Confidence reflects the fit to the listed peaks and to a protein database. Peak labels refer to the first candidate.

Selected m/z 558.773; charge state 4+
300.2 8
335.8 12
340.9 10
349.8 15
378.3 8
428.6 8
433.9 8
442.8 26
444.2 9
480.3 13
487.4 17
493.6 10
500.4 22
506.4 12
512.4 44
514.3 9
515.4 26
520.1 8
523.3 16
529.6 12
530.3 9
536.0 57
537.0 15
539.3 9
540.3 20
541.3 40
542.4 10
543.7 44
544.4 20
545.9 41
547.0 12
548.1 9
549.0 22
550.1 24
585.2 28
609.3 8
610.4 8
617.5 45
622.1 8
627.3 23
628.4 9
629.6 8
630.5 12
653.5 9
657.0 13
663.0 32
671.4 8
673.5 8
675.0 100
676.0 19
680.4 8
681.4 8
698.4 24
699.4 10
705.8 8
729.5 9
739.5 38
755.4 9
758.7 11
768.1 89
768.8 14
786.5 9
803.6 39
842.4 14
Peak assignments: 512.4 y4, 543.7 y9 2+, 617.5 y10 2+, 675.0 y11 2+, 739.5 y12 2+, 768.1 y13 2+, 803.6 y14 2+, 536.0 y14 3+, 480.3 b4, 627.3 b5, 698.4 b6, 349.8 b6 2+, 755.4 b7, 378.3 b7 2+, 442.8 b8 2+, 500.4 b9 2+, 630.5 b11 2+, 842.4 y7-NH3, 609.3 b5-H2O, 680.4 b6-H2O, 628.4 b5 isotope, 699.4 b6 isotope
Best hit: QHTLFAGEDFLNTFVAEHR
Probability: 0.99
Mods: none
Monoisotopic mass: 2231.0760 Da
Share of listed intensity explained: 52%

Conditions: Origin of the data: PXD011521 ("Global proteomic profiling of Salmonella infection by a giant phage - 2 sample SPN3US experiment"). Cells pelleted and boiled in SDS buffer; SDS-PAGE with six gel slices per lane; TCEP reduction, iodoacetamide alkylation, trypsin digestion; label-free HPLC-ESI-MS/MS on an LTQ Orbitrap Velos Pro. Cleavage enzyme: trypsin. Spectrometer: LTQ Orbitrap Velos. Fragments were measured at unit resolution, so match them within 0.5 m/z.